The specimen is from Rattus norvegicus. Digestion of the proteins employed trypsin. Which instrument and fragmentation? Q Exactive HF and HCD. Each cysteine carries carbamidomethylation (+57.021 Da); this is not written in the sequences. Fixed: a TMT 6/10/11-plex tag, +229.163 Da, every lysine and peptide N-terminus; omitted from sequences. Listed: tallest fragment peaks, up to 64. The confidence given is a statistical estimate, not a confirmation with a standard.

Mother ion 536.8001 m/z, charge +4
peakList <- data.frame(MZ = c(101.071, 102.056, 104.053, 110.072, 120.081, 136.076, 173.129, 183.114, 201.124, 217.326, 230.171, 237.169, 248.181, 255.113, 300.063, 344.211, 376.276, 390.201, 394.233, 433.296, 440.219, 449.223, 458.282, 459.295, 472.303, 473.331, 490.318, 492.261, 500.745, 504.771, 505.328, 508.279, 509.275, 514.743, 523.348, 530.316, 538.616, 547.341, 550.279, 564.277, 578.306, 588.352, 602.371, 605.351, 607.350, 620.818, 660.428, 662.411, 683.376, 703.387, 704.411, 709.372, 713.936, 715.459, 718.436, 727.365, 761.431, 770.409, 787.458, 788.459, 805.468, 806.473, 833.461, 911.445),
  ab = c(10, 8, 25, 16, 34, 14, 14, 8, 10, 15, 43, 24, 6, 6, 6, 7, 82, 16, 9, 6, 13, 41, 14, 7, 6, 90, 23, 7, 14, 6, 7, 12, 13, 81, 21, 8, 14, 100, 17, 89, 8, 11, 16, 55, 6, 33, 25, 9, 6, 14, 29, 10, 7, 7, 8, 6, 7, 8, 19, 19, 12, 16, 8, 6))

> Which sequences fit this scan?
  QHSNSNMVIMLIGNK	99%

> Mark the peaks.
m/z 101.071: imm Q
m/z 104.053: imm M
m/z 110.072: imm H
m/z 230.171: tag ion
m/z 376.276: y1
m/z 440.219: b6-H2O²⁺
m/z 449.223: b6²⁺
m/z 490.318: y2
m/z 514.743: b7²⁺
m/z 530.316: y3-NH3
m/z 547.341: y3
m/z 564.277: b8²⁺
m/z 620.818: b9²⁺
m/z 660.428: y4
Further peaks fit a co-eluting peptide: DLFVTVDDPK, 3+, precursor 536.31. Ions: b2 458.282, y2 473.331, y3 588.352, b3 605.351, y4 703.387, b5 805.468